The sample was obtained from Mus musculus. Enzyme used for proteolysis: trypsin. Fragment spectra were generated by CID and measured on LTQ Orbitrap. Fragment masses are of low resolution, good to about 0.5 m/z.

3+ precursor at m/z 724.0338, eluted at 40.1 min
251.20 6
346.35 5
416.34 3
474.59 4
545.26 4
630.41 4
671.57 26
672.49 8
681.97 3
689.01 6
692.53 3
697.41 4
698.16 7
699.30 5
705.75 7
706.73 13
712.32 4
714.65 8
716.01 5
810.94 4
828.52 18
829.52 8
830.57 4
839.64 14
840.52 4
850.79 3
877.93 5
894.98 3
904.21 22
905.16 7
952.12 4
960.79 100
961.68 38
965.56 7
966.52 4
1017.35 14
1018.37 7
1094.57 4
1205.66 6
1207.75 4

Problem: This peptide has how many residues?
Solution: The peptide is 21 residues long.

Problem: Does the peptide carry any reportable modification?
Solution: No, nothing to report.

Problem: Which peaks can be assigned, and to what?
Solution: 416.34 is y4, 545.26 is y5 +E, 828.52 is y8 +PGE, 965.56 is y9 +H, 1094.57 is y10 +E, 1207.75 is y11 +I, 810.94 is y16++, 839.64 is y17++ +G, 904.21 is y18++ +E, 960.79 is y19++ +L, 1017.35 is y20++ +I, 251.20 is b2 +HI, 1205.66 is b12, 877.93 is b17++, 894.98 is y18-H2O++, 346.35 is b3-H2O, 829.52 is y8 iso1, 966.52 is y9 iso1

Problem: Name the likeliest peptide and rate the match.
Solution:
1. HILEGGSGVIIEHPGEESPGR, 99%